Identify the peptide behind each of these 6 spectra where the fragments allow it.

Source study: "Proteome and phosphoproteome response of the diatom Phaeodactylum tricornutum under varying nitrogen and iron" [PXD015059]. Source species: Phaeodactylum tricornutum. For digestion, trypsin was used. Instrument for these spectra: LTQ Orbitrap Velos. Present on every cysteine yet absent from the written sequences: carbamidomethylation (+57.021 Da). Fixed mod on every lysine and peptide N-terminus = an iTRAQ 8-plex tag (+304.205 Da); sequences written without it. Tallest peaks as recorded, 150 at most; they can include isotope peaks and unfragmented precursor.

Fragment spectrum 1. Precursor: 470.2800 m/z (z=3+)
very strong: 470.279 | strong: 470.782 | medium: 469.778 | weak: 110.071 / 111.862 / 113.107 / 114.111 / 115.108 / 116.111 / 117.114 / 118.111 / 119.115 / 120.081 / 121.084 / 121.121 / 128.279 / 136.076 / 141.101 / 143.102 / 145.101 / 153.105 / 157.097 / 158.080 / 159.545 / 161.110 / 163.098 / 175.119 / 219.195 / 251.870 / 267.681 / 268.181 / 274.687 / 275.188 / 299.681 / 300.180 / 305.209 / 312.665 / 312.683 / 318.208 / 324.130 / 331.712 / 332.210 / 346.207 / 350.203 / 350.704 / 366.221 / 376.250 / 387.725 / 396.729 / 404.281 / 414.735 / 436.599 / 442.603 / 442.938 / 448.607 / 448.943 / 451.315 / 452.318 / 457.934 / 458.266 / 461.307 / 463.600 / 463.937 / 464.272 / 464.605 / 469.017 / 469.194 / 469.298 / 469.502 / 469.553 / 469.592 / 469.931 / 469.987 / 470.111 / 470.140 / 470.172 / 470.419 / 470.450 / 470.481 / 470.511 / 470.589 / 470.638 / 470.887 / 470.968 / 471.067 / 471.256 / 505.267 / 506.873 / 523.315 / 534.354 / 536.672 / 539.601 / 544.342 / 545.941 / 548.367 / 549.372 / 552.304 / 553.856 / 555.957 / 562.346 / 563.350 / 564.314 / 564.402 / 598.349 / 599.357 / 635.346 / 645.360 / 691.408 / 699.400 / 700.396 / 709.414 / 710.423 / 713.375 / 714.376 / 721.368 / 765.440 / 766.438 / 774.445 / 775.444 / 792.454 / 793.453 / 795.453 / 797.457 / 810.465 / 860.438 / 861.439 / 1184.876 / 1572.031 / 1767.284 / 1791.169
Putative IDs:
  VGTFTM[+15.9949]K isolated at M+1, firm
Protein: magnesium chelatase (CHLH, B5Y3F4) | Protein positions: 130-136 | Observed mass: 1407.818 Da (M+1 peak)
Matched peaks: 463.94 is precursor-H2O+++, 451.32 is y1, 464.27 is precursor-H2O+++ isotope, 598.35 is y2, 709.41 is b4, 562.35 is b3, 699.40 is y3, 448.94 is precursor-CH4SO+++ isotope, 350.20 is y3++, 117.11 is reporter, 121.12 is reporter, 404.28 is b1, 305.21 is intact tag, 114.11 is reporter, 710.42 is b4 isotope, 116.11 is reporter, 464.61 is precursor-H2O+++ 2nd isotope, 792.45 is b5-H2O, 793.45 is b5-H2O isotope, 350.70 is y3++ isotope, 267.68 is y2-CH4SO++, 599.36 is y2 isotope, 414.74 is y4-H2O++, 113.11 is reporter, 448.61 is precursor-CH4SO+++, 544.34 is b3-H2O, 119.12 is reporter, 115.11 is reporter, 563.35 is b3 isotope, 118.11 is reporter, 810.47 is b5, 452.32 is y1 isotope, 461.31 is b2, 534.35 is a3, 300.18 is y2++ isotope, 299.68 is y2++, 691.41 is b4-H2O, 268.18 is y2-CH4SO++ isotope

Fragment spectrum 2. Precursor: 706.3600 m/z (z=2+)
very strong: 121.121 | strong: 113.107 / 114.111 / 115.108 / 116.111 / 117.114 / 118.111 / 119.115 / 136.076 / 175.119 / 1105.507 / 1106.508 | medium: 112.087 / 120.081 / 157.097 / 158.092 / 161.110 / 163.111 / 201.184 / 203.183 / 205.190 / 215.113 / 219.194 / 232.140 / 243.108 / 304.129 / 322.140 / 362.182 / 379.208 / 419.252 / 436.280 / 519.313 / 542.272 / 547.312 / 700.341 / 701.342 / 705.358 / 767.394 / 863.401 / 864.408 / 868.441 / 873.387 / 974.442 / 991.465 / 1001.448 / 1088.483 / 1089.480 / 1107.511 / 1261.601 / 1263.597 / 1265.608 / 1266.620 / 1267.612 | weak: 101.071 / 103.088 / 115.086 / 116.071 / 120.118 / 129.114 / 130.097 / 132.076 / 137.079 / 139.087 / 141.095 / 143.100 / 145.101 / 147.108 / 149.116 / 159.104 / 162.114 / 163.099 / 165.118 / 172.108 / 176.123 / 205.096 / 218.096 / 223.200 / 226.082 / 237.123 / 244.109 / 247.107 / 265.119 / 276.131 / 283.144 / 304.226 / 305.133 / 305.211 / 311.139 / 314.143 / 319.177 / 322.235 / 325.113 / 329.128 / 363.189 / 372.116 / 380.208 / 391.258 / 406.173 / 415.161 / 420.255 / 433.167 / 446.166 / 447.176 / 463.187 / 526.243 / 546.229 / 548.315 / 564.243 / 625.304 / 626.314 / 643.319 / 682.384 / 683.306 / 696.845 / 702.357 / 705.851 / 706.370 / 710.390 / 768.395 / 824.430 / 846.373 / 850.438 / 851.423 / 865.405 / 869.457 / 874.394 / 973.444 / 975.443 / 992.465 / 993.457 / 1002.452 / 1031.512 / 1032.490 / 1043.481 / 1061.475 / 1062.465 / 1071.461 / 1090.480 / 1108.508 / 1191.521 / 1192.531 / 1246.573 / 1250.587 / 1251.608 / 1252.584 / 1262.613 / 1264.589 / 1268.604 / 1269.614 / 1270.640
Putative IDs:
  NQYGTYFGR isolated at M+2, firm
Observed mass: 1410.705 Da (M+2 peak)
Matched peaks: 121.12 is reporter, 116.11 is reporter, 114.11 is reporter, 113.11 is reporter, 117.11 is reporter, 115.11 is reporter, 118.11 is reporter, 136.08 is imm. Y, 119.12 is reporter, 175.12 is y1, 419.25 is b1, 700.34 is y6, 547.31 is b2, 362.18 is y3-NH3, 863.40 is y7, 215.11 is y2-NH3, 158.09 is y1-NH3, 864.41 is y7 isotope, 232.14 is y2, 991.47 is y8, 112.09 is imm. R-NH3, 304.13 is internal-YGT-H2O, 701.34 is y6 isotope, 379.21 is y3, 705.36 is precursor++, 542.27 is y4, 322.14 is internal-YGT, 868.44 is b5, 974.44 is y8-NH3, 767.39 is b4, 519.31 is a2, 850.44 is b5-H2O, 283.14 is internal-YF-CO, 643.32 is y5, 992.47 is y8 isotope, 696.85 is precursor-NH3++, 305.21 is intact tag, 391.26 is a1, 137.08 is imm. Y isotope, 420.26 is b1 isotope, 311.14 is internal-YF, 865.41 is y7 2nd isotope, 237.12 is internal-TY-CO, 975.44 is y8-NH3 isotope, 851.42 is b5-NH3, 101.07 is imm. Q, 682.38 is a3, 548.32 is b2 isotope, 768.40 is b4 isotope, 846.37 is y7-NH3, 176.12 is y1 isotope, 247.11 is internal-TY-H2O, 973.44 is y8-H2O, 1031.51 is b6, 380.21 is y3 isotope, 363.19 is y3-NH3 isotope, 265.12 is internal-TY, 120.12 is reporter, 625.30 is y5-H2O, 305.13 is internal-YGT-H2O isotope, 205.10 is internal-FG, 683.31 is y6-NH3, 129.11 is imm. R

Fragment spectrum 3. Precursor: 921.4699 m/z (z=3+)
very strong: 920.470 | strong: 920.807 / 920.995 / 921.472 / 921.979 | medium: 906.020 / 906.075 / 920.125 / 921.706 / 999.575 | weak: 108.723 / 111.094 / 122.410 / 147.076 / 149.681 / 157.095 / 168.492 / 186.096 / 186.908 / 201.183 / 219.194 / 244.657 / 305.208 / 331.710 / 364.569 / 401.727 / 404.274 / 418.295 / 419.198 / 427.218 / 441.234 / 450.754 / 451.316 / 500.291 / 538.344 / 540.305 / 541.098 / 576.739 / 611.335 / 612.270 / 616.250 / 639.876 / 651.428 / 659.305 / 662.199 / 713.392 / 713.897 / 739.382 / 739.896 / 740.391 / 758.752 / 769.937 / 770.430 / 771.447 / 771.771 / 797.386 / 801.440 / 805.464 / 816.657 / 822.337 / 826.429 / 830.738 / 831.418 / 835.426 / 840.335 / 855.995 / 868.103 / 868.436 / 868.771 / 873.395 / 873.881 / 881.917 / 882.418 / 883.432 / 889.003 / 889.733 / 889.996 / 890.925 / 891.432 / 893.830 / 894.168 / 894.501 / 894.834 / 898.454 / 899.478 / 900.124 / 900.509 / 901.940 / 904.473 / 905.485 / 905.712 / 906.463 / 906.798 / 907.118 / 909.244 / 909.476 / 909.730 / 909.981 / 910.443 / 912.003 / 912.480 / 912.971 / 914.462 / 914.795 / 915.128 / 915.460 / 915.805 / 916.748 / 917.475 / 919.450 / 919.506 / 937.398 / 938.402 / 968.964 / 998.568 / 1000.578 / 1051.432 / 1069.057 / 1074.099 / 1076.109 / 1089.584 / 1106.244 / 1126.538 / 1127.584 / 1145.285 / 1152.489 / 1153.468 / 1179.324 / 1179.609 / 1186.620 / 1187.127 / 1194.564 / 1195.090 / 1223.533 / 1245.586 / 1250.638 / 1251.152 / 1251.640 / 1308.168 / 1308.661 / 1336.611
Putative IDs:
  VGGPEGVVPSLELATNPHSPEQN[+0.9840]Q isolated at M+1, tentative
Observed mass: 2761.388 Da (M+1 peak)
Matched peaks: 999.58 is b8, 937.40 is y8, 427.22 is internal-PSLE, 900.51 is b7, 1000.58 is b8 isotope, 1152.49 is y10, 882.42 is y16++ isotope, 1223.53 is y11, 881.92 is y16++, 1308.66 is b23++ isotope, 1051.43 is y9, 873.40 is y16-NH3++, 540.31 is internal-PSLEL, 1250.64 is b22++, 1187.13 is b21++ isotope, 801.44 is b6, 938.40 is y8 isotope, 1308.17 is b23++, 1336.61 is y12, 612.27 is y11++, 404.27 is b1, 611.34 is internal-PSLELA, 1186.62 is b21++, 616.25 is y5, 822.34 is y7-H2O, 147.08 is y1, 840.34 is y7, 576.74 is y10++

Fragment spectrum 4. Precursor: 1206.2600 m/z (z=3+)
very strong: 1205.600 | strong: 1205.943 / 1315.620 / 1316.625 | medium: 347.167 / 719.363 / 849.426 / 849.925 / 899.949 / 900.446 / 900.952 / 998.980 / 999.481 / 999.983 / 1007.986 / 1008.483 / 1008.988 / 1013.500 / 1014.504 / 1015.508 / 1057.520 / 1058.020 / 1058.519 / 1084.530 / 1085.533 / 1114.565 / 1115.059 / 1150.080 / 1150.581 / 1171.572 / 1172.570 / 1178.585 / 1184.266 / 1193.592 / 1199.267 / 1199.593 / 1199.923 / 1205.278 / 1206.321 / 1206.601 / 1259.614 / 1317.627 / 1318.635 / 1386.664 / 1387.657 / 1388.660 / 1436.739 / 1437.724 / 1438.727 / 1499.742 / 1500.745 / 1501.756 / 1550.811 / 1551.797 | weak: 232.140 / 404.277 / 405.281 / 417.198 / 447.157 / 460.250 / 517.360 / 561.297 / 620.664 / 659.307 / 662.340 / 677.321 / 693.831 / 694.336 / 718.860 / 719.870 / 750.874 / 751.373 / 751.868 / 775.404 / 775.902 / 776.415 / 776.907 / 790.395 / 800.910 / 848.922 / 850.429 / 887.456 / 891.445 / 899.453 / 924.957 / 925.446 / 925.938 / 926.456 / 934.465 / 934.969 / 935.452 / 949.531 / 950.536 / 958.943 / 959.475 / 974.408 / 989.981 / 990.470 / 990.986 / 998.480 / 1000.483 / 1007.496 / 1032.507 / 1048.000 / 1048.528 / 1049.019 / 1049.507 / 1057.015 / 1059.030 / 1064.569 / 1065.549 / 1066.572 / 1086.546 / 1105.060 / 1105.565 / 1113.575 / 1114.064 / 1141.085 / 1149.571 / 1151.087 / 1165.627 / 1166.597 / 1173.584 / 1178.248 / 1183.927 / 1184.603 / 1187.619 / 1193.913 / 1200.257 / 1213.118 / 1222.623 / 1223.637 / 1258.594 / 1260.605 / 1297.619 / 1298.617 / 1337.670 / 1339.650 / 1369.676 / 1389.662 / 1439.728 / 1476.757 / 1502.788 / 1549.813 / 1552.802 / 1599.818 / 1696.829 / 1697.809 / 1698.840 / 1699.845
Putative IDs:
  VIM[+15.9949]GDIDTGDVLMTSEVLAGSSAGSPQTTLDGR isolated at M+3, good
Protein: Uncharacterized protein (PHATRDRAFT_44488, B7FUA4) | Protein positions: 116-148 | Observed mass: 3615.758 Da (M+3 peak)
Matched peaks: 1316.63 is y14-NH3, 1315.62 is y14-H2O, 1199.59 is precursor-NH3+++, 1317.63 is y14-NH3 isotope, 1199.92 is precursor-NH3+++ isotope, 1387.66 is y15-NH3, 1388.66 is y15-NH3 isotope, 1013.50 is y10-H2O, 1386.66 is y15-H2O, 1014.50 is y10-H2O isotope, 1500.75 is y16-NH3, 1085.53 is y11-NH3, 1550.81 is b12 isotope, 1172.57 is y12-NH3, 1184.27 is precursor-CH4SO+++ isotope, 1501.76 is y16-NH3 isotope, 1084.53 is y11-H2O, 1171.57 is y12-H2O, 1436.74 is b11, 1318.64 is y14-NH3 2nd isotope, 1015.51 is y10-H2O 2nd isotope, 1499.74 is y16-H2O, 347.17 is y3, 1199.27 is precursor-H2O+++, 404.28 is b1, 1549.81 is b12, 750.87 is y16-NH3++, 1389.66 is y15-NH3 2nd isotope, 1258.59 is y13-H2O, 887.46 is y8, 232.14 is y2, 1184.60 is precursor-CH4SO+++ 2nd isotope, 517.36 is b2, 662.34 is y6, 1200.26 is precursor-NH3+++ 2nd isotope, 950.54 is b6 isotope, 949.53 is b6, 1337.67 is b10, 694.34 is y15-NH3++, 693.83 is y15-H2O++, 1222.62 is b9, 1183.93 is precursor-CH4SO+++, 417.20 is internal-TSEV, 751.37 is y16-NH3++ isotope, 1599.82 is y17-NH3, 1064.57 is b7, 460.25 is y4, 561.30 is y5, 1165.63 is b8, 1223.64 is b9 isotope, 405.28 is b1 isotope, 751.87 is y16-NH3++ 2nd isotope, 790.40 is y7, 958.94 is y20-NH3++

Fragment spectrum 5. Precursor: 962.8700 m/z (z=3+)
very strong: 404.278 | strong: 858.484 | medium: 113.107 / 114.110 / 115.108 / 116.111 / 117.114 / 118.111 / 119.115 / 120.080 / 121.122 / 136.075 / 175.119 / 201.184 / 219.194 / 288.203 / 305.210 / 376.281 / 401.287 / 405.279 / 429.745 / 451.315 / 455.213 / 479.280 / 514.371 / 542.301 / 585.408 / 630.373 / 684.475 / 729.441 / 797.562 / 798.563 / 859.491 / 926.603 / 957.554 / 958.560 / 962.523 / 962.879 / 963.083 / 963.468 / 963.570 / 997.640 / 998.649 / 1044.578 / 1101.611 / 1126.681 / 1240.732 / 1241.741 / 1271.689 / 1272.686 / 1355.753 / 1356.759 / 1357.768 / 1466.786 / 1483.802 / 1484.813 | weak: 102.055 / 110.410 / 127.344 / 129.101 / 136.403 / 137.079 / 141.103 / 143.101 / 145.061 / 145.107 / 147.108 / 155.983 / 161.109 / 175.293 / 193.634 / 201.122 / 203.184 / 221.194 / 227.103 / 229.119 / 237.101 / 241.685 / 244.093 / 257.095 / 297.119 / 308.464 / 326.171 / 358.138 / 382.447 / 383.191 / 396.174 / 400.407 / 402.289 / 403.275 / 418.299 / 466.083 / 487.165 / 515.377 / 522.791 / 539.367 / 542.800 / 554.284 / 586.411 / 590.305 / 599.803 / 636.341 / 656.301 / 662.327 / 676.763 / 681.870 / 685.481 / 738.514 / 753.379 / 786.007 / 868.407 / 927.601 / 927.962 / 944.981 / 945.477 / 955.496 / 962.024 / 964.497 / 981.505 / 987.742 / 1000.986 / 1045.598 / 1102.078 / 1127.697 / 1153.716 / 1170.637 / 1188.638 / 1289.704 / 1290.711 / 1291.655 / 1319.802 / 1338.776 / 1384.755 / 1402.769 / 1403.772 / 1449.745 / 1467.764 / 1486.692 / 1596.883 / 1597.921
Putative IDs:
  VPEVEVSGSTLQDNEAELVAILIR isolated at M+1, firm
Protein: L domain-like protein (PHATRDRAFT_49670, B7GBE3) | Protein positions: 62-85 | Observed mass: 2885.588 Da (M+1 peak)
Matched peaks: 404.28 is b1, 858.48 is b5, 997.64 is y9, 1355.75 is y12, 401.29 is y3, 585.41 is y5, 1356.76 is y12 isotope, 1483.80 is y13, 957.55 is b6, 926.60 is y8, 684.48 is y6, 998.65 is y9 isotope, 175.12 is y1, 305.21 is intact tag, 1484.81 is y13 isotope, 630.37 is b3, 962.52 is precursor+++, 797.56 is y7, 1240.73 is y11, 118.11 is reporter, 514.37 is y4, 859.49 is b5 isotope, 405.28 is b1 isotope, 455.21 is internal-PEVE, 117.11 is reporter, 115.11 is reporter, 119.12 is reporter, 729.44 is b4, 121.12 is reporter, 116.11 is reporter, 1126.68 is y10, 1466.79 is y13-NH3, 798.56 is y7 isotope, 113.11 is reporter, 1271.69 is b10-H2O, 1357.77 is y12 2nd isotope, 1241.74 is y11 isotope, 114.11 is reporter, 1101.61 is b8, 958.56 is b6 isotope, 288.20 is y2, 1044.58 is b7, 376.28 is a1, 1272.69 is b10-H2O isotope, 927.60 is y8 isotope, 326.17 is internal-PEV, 1170.64 is b9-H2O, 1403.77 is b11 isotope, 1384.76 is b11-H2O, 1596.88 is y14, 227.10 is internal-PE, 402.29 is y3 isotope, 586.41 is y5 isotope, 554.28 is internal-PEVEV, 1188.64 is b9, 1402.77 is b11, 229.12 is internal-EV, 685.48 is y6 isotope, 244.09 is internal-QD, 102.06 is imm. E, 145.06 is internal-SG, 358.14 is internal-QDN, 201.12 is internal-EV-CO, 515.38 is y4 isotope

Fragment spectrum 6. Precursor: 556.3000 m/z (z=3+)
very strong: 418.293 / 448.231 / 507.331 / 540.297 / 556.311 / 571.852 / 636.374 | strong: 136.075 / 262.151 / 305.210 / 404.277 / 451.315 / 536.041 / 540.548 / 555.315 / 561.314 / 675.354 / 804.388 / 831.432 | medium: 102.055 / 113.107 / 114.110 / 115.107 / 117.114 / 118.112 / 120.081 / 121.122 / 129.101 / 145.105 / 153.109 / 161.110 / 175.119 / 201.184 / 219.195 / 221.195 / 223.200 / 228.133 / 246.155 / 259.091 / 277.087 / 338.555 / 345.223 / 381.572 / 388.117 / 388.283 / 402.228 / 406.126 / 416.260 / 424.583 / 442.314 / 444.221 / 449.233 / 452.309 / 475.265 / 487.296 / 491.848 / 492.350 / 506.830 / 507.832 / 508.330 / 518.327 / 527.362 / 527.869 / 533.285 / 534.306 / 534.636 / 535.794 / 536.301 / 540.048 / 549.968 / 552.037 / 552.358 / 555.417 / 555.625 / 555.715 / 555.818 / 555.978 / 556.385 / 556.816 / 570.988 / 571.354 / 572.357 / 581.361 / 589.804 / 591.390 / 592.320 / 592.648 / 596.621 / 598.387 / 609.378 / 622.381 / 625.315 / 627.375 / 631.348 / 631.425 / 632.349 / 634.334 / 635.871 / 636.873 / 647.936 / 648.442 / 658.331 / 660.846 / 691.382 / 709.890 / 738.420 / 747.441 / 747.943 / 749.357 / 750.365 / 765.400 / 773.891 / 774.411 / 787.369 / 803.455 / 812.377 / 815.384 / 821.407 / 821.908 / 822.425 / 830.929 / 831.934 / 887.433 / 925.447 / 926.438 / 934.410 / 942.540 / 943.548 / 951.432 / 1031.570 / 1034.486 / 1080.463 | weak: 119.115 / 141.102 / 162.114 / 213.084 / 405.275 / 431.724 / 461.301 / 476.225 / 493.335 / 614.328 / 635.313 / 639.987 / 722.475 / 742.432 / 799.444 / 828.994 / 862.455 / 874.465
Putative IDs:
  VGGLGDLDM[+15.9949]AAVAR isolated at M+2, good
Protein: SAP domain-containing protein (PHATRDRAFT_48676, B7G829) | Protein positions: 1092-1105 | Observed mass: 1665.878 Da (M+2 peak)
Matched peaks: 404.28 is b1, 305.21 is intact tag, 803.46 is b6, 549.97 is precursor-NH3+++, 749.36 is y7, 416.26 is y4, 487.30 is y5, 175.12 is y1, 634.33 is y6, 518.33 is b3, 121.12 is reporter, 113.11 is reporter, 117.11 is reporter, 114.11 is reporter, 750.37 is y7 isotope, 1031.57 is b8, 118.11 is reporter, 246.16 is y2, 345.22 is y3, 115.11 is reporter, 1034.49 is y10, 431.72 is y8++, 461.30 is b2, 862.46 is y8, 119.12 is reporter